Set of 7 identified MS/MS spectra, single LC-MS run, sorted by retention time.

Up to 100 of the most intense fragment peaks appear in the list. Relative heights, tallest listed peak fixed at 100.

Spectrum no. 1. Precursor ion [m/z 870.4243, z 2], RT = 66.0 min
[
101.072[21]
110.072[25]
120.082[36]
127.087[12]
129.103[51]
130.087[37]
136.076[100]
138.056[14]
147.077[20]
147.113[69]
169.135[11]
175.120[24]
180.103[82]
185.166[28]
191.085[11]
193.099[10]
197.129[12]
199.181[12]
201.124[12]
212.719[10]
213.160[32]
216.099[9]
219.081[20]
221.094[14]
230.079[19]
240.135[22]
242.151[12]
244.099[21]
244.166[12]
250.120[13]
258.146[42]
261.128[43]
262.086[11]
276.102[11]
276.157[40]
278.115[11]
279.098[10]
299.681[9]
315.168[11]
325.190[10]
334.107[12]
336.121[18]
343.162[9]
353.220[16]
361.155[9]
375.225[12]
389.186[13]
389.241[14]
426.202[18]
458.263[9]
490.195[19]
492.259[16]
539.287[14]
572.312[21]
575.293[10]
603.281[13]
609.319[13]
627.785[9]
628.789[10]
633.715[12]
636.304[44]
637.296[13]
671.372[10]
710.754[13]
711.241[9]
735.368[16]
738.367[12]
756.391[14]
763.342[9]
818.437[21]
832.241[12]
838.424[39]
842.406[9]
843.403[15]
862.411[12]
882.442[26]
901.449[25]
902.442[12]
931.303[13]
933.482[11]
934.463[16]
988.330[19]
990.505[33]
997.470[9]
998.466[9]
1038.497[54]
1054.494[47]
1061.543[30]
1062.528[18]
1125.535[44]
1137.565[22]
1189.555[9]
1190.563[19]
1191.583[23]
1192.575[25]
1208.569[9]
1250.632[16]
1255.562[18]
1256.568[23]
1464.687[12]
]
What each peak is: y1 +K = 147.113, y2 +E = 276.157, y3 +L = 389.241, y5 +GY = 609.319, y6 +E = 738.367, y8 +HY = 1038.497, y9 +V = 1137.565, y10 +L = 1250.632, b3 +GGD = 230.079, b4 +L = 343.162, b5 +M(+15.99) = 490.195, b6 +L = 603.281, b13 = 1464.687, y1-H2O = 129.103, y1-NH3 = 130.087, y2-H2O = 258.146, b5-CH4SO = 426.202, b6-CH4SO = 539.287, a4 = 315.168, precursor-CH4SO++ = 838.424, imm H = 110.072, imm Y = 136.076
Ranked matches:
#1 GGDLM(+15.99)LVHYEGYLEK: secure, 99%
Chemical formula: C78H118N18O25S
Error: +6.0 ppm
Matched intensity: 32%
Backbone bonds with an ion: 10 of 14
Observed mass: 1738.834 Da
Order taken from the database: G1-D3, H8-Y9, G11-Y12

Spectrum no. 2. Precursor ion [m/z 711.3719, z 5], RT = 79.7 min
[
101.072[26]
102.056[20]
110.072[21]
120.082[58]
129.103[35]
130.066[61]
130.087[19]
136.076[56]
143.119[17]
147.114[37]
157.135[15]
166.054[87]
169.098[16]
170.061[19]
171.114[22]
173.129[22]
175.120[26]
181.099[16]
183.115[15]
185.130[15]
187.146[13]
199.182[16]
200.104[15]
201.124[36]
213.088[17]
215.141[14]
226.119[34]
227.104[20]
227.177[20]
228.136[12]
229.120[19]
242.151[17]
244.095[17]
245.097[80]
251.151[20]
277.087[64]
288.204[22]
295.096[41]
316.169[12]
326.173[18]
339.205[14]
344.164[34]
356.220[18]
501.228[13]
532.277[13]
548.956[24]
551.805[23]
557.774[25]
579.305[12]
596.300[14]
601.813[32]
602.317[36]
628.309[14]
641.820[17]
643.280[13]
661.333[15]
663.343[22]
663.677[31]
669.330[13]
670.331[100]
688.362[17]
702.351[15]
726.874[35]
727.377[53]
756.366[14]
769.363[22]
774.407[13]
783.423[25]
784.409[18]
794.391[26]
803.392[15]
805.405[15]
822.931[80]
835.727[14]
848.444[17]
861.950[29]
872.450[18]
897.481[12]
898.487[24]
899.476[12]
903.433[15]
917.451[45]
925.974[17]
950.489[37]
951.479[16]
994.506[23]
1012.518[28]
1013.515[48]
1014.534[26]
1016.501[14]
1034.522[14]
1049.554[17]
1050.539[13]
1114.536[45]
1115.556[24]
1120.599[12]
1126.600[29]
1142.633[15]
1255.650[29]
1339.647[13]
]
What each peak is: y1 +K = 147.114, y5 = 579.305, y7 +SQ = 794.391, y9 +GV = 950.489, y10 +V = 1049.554, y11 +A = 1120.599, y15++ = 774.407, y16++ +P = 822.931, y16+++ = 548.956, y17++ +V = 872.450, y19++ +PM(+15.99) = 994.506, y19+++ = 663.343, b2 +M(+15.99)P = 245.097, b8++ = 501.228, b9 +L = 1114.536, b9++ = 557.774, b11++ +PA = 641.820, b12 +G = 1339.647, b12++ = 670.331, b13++ +I = 726.874, b14++ +L = 783.423, y1-H2O = 129.103, y1-NH3 = 130.087, y11-H2O++ = 551.805, b2-CH4SO = 181.099, b3-CH4SO = 344.164, b9-CH4SO = 1050.539, b12-H2O++ = 661.333, int PAG = 226.119, int AVG = 228.136, int AGI = 242.151, int VPE = 326.173, int QLP = 339.205, int PM(+15.99)VPEV = 669.330, imm Q = 101.072, imm E = 102.056, imm H = 110.072, imm Y = 136.076, y19+++ M+1 = 663.677, b13++ M+1 = 727.377
Ranked matches:
#1 M(+15.99)PYLSHQQLPAGILPM(+15.99)VPEVAQAVGVSQGHHTK: secure, 99%
Chemical formula: C157H250N44O46S2
Error: +6.0 ppm
Matched intensity: 45%
Backbone bonds with an ion: 16 of 32
Observed mass: 3551.823 Da
Order taken from the database: M1-P2, Y3-Q8, P10-A11, P15-M16, E19-Q22, G25-V26, S27-Q28, G29-T32
Further peaks fit a co-eluting peptide: DQQEAALVDM(+15.99)VNDGVEDLR (3+, m/z 711.67): y1 = 175.120, b2 = 244.095, y2 = 288.204, y4 = 532.277, y6 = 688.362, y7 = 803.392, y9 = 1016.501

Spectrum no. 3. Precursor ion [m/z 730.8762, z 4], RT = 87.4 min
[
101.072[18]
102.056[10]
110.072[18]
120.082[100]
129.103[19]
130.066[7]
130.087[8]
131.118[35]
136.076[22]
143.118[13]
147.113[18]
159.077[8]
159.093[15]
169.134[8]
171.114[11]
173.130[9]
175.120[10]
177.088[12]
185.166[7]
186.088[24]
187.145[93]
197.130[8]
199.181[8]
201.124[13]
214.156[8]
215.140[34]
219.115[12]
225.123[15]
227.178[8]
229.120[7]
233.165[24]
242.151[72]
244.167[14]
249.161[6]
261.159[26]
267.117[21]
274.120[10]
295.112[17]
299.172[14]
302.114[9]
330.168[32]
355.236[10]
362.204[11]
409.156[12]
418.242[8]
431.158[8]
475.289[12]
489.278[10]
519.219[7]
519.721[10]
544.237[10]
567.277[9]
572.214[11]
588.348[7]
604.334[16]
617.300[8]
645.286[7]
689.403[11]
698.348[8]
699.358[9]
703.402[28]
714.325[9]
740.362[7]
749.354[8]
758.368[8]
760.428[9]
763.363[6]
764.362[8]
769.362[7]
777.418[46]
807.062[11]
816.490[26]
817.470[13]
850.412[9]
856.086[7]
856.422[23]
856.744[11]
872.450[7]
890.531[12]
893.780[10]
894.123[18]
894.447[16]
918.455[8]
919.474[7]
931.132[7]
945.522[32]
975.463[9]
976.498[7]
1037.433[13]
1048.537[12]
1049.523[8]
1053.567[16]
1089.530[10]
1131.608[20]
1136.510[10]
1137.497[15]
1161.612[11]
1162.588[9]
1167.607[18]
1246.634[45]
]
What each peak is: y1 +K = 147.113, y2 +P = 244.167, y17++ = 975.463, y20+++ +QEV = 769.362, y21+++ +I = 807.062, y22+++ +F = 856.086, y23+++ +L = 893.780, b2 +LQ = 242.151, b3 +L = 355.236, y1-H2O = 129.103, y1-NH3 = 130.087, b2-NH3 = 225.123, a2 = 214.156, imm Q = 101.072, imm E = 102.056, imm H = 110.072, imm F = 120.082
Ranked matches:
#1 LQLFIQEVNHAVEETSHQALQNM(+15.99)PK: probable, 90%
Chemical formula: C127H202N36O41S
Error: +7.1 ppm
Matched intensity: 23%
Backbone bonds with an ion: 7 of 24
Observed mass: 2919.476 Da
Order taken from the database: L1-Q2, Q6-V8, N9-M23
Further peaks fit a co-eluting peptide: TLDWEIVELTNK (2+, m/z 730.89): b2 = 215.140, b3 = 330.168, y3 = 362.204, y4 = 475.289, y5 = 604.334, b5 = 645.286, y6 = 703.402, y7 = 816.490, y8 = 945.522, y9 = 1131.608, y10 = 1246.634

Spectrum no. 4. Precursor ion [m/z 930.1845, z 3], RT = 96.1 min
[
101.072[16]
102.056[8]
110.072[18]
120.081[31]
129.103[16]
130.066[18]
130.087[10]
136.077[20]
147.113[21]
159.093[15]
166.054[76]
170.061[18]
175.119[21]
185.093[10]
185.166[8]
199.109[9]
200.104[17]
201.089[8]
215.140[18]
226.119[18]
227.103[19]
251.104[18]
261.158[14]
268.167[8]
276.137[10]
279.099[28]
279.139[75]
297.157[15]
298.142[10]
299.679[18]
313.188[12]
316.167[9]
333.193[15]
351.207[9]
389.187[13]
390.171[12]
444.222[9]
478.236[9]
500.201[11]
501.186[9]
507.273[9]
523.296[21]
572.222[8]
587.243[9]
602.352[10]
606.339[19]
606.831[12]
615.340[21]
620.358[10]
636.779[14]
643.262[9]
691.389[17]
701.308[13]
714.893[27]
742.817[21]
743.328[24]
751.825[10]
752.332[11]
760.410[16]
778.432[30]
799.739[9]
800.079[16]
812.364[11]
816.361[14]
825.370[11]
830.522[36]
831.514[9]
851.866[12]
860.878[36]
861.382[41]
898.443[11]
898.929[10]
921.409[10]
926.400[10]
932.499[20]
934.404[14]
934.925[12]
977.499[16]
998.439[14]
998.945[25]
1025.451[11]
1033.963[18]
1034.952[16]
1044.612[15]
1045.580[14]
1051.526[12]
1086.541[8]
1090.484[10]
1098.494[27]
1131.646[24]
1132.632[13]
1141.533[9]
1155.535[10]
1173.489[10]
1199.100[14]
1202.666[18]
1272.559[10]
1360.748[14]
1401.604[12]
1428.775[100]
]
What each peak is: y1 +R = 175.119, y8 = 830.522, y10 +DV = 1044.612, y11 +S = 1131.646, y12 +A = 1202.666, y14 +PE = 1428.775, y14++ = 714.893, b5 = 507.273, b6 +L = 620.358, b7 +A = 691.389, b8 +S = 778.432, b10 +PG = 932.499, b11 +L = 1045.580, b11++ = 523.296, b14 +TTL = 1360.748, y23-H2O++ = 1132.632, b6-H2O = 602.352, b8-H2O = 760.410, b13-H2O++ = 615.340, int PGL = 268.167, int PEA = 298.142, int QLA = 313.188, int PEASD = 500.201, imm Q = 101.072, imm E = 102.056, imm H = 110.072
Ranked matches:
#1 GLAHQLASPGLTTLPEASDVGSITLALR: probable, 90%
Chemical formula: C122H206N34O40
Error: +6.7 ppm
Matched intensity: 30%
Backbone bonds with an ion: 12 of 27
Observed mass: 2787.532 Da
Order taken from the database: G1-Q5, P9-G10, T12-L14, P15-E16, D19-V20, G21-L27

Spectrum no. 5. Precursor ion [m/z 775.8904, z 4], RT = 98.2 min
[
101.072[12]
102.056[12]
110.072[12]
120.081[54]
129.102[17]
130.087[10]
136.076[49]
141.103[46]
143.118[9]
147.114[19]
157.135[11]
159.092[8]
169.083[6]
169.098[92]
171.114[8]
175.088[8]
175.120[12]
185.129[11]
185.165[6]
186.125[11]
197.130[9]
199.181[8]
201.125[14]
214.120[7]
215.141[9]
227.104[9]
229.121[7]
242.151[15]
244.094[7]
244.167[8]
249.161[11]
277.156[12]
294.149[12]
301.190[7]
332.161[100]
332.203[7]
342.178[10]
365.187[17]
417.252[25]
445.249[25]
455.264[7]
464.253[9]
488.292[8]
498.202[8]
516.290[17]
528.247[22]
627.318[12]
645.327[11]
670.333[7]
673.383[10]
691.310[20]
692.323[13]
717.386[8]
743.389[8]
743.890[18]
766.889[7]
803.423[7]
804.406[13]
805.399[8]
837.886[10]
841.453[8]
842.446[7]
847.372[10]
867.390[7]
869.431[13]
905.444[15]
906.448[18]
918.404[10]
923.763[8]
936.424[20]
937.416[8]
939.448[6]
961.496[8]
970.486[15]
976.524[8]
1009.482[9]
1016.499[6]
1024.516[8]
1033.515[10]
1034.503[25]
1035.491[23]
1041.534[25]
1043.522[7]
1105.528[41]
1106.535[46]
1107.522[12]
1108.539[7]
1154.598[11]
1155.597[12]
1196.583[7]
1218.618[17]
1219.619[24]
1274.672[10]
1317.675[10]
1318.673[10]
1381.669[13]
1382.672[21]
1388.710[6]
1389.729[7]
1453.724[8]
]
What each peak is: y1 +K = 147.114, y2 +P = 244.167, y6 = 717.386, y11 = 1274.672, y14++ +AM(+15.99)I = 803.423, y18++ = 961.496, y20++ +SG = 1033.515, b2 +AP = 169.098, b11 = 936.424, b12 +V = 1035.491, y1-H2O = 129.102, y1-NH3 = 130.087, y20-H2O++ = 1024.516, b10-H2O = 847.372, b11-H2O = 918.404, a2 = 141.103, imm E = 102.056, imm F = 120.081
Ranked matches:
#1 APGFGGFGSSAVSGGSTAAM(+15.99)ITETIIETDKPK: probable, 90%
Chemical formula: C134H214N34O48S
Error: +8.2 ppm
Matched intensity: 25%
Backbone bonds with an ion: 9 of 31
Observed mass: 3099.532 Da
Order taken from the database: A1-P2, G3-A11, S13-G14, G15-A18, A19-I21, T22-I26, E27-K30

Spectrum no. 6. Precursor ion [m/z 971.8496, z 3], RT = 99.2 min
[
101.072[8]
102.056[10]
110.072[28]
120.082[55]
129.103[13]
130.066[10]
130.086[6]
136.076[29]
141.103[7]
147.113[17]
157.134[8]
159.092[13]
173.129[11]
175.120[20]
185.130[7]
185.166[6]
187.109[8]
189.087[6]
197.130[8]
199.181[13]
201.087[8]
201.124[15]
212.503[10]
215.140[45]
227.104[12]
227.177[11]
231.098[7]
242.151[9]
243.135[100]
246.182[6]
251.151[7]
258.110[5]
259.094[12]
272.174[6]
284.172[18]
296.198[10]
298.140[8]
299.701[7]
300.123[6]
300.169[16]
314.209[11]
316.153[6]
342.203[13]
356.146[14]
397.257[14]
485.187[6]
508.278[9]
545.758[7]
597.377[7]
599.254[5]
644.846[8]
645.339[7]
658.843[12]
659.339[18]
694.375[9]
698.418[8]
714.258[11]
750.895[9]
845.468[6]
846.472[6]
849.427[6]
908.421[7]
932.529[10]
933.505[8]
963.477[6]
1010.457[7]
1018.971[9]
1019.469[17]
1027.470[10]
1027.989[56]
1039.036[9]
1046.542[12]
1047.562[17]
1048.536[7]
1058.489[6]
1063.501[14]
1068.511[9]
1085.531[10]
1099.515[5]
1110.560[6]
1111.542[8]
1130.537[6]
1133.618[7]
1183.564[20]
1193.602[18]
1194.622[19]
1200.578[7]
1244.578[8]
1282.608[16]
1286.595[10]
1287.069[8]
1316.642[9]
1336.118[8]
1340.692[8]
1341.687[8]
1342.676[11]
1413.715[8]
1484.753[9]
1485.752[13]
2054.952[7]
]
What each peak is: y1 +K = 147.113, y2 +V = 246.182, y4 +FD = 508.278, y6 +SV = 694.375, y9 +DYI = 1085.531, y12 +GSI = 1342.676, y13 +A = 1413.715, y14 +A = 1484.753, y20++ = 1039.036, b2 +IL = 227.177, b3 +S = 314.209, b12++ = 658.843, b14++ +IA = 750.895, b21++ = 1110.560, y1-H2O = 129.103, y1-NH3 = 130.086, y9-NH3 = 1068.511, b3-H2O = 296.198, b17-H2O++ = 849.427, b23-H2O++ = 1194.622, a2 = 199.181, int SID-H2O = 298.140, int SID = 316.153, imm H = 110.072, imm F = 120.082, imm Y = 136.076, imm W = 159.092, b12++ M+1 = 659.339, y14 M+1 = 1485.752
Ranked matches:
#1 ILSLSWHPSGTHIAAGSIDYISVFDVK: probable, 90%
Chemical formula: C135H205N33O39
Error: +6.8 ppm
Matched intensity: 31%
Backbone bonds with an ion: 12 of 26
Observed mass: 2912.527 Da
Order taken from the database: L4-H7, P8-H12, G16-I18, D19-I21, S22-V23, F24-D25

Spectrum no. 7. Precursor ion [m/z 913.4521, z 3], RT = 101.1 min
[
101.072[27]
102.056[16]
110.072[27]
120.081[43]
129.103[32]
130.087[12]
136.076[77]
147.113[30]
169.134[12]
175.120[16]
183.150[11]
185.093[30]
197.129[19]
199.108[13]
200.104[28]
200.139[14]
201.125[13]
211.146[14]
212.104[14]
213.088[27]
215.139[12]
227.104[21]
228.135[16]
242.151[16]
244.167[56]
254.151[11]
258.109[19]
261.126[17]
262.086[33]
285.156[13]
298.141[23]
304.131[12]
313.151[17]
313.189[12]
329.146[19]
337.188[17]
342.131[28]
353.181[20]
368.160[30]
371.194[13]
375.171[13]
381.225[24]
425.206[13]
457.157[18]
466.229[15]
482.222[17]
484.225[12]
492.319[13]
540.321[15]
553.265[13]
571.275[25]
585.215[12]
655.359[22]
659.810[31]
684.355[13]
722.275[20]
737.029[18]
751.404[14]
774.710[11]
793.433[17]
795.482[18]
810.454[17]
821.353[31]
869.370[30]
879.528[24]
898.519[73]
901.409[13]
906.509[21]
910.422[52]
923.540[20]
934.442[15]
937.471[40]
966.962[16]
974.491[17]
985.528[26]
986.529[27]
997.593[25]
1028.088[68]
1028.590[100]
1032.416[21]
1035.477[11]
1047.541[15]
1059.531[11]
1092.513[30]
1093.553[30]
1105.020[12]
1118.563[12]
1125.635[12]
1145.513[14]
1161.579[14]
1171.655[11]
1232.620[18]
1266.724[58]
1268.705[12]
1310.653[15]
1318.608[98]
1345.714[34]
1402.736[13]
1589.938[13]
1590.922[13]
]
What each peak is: y1 +K = 147.113, y2 +P = 244.167, y3 +H = 381.225, y8 = 898.519, y9 +V = 997.593, y10 +Q = 1125.635, b2 +DP = 213.088, b3 +E = 342.131, b4 +D = 457.157, b5 +Q = 585.215, b8 +GNL = 869.370, b10 +YI = 1145.513, y1-H2O = 129.103, y1-NH3 = 130.087, a2 = 185.093, int GNL = 285.156, int M(+15.99)QV = 375.171, imm Q = 101.072, imm E = 102.056, imm H = 110.072, imm F = 120.081, imm Y = 136.076
Ranked matches:
#1 DPEDQGNLYIGYTM(+15.99)QVGSFILHPK: secure, 99%
Chemical formula: C123H184N30O39S
Error: +10.5 ppm
Matched intensity: 28%
Backbone bonds with an ion: 12 of 23
Observed mass: 2737.334 Da
Order taken from the database: D1-P2, G6-L8, Y9-I10, G11-M14, G17-L21
Further peaks fit a co-eluting peptide: ELQEALPEAPAPLLPHITATSLLGTR (3+, m/z 913.51): y1 = 175.120, b3 = 371.194, b5 = 571.275, b6 = 684.355, y12 = 1266.724, y15 = 1589.938

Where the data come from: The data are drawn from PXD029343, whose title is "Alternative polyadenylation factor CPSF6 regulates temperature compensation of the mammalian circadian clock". Origin (species): Homo sapiens. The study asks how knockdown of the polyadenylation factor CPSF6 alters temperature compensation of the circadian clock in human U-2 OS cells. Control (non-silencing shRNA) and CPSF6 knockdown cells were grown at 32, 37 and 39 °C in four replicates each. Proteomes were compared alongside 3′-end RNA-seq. Digestion protease: trypsin. The peptide ions were fragmented by HCD; the mass spectrometer was Q Exactive HF.